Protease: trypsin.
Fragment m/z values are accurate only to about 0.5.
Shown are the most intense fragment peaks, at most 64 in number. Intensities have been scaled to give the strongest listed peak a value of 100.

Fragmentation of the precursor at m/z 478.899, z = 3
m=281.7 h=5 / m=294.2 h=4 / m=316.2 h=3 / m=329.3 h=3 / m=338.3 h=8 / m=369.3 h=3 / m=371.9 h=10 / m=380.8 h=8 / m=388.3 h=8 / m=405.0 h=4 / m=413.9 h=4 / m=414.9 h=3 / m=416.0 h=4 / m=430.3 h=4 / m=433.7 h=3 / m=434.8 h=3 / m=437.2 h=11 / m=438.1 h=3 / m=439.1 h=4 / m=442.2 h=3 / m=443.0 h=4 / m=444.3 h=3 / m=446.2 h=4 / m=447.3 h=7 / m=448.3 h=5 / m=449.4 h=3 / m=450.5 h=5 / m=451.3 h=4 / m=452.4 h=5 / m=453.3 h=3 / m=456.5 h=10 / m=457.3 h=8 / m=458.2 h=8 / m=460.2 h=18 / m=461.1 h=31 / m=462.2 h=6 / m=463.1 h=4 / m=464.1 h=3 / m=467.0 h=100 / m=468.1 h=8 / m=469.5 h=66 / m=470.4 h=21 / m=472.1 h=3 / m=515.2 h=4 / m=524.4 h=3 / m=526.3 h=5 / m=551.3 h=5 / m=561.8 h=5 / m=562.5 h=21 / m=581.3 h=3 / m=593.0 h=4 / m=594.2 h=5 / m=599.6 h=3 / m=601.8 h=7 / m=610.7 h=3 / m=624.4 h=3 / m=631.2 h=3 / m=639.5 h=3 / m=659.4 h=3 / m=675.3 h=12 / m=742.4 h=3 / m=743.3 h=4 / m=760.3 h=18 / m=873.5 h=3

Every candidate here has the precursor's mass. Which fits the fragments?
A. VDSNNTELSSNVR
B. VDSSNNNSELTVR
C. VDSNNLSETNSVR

Best fit: A
Matched b and y ions: 11 for A, 2 for B and 3 for C.

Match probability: 0.99
Matched peaks: y3 = 388.3, y5 = 562.5, y6 = 675.3, b7 = 760.3, b8 = 873.5, b8^2+ = 437.2, b7-H2O^2+ = 371.9